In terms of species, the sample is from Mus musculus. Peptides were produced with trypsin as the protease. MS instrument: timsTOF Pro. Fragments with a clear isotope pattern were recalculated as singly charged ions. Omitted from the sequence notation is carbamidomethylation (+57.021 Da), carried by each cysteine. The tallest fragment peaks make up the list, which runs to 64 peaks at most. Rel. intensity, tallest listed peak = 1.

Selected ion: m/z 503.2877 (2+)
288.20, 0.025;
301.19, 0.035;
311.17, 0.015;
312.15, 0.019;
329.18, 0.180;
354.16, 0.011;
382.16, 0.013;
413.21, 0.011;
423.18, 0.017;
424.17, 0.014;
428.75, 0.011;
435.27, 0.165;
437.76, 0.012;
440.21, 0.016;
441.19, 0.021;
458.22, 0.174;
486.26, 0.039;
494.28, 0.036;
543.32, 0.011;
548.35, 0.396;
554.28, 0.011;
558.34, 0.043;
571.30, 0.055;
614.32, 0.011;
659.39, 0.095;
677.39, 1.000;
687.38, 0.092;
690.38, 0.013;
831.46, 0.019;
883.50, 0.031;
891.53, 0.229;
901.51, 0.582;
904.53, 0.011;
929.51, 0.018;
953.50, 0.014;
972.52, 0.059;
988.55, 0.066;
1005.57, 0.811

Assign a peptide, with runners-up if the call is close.
* NK[+86.0368]EIFLR, high, 90%

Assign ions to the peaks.
288.20 -> y(2), 301.19 -> a(2), 311.17 -> b(2)-H2O, 312.15 -> b(2)-NH3, 329.18 -> b(2), 435.27 -> y(3), 440.21 -> b(3)-H2O, 441.19 -> b(3)-NH3, 458.22 -> b(3), 494.28 -> precursor-H2O++, 548.35 -> y(4), 554.28 -> b(4)-NH3, 571.30 -> b(4), 659.39 -> y(5)-H2O, 677.39 -> y(5), 831.46 -> b(6), 891.53 -> y(6), 1005.57 -> precursor

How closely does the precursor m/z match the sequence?
We calculate m/z 503.2900, so the error is -4.6 ppm.

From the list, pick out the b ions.
b2, b3, b4 and b6.

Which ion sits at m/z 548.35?
Peak at m/z 548.35, assigned y(4): the last 4 residues (IFLR), charge 1+.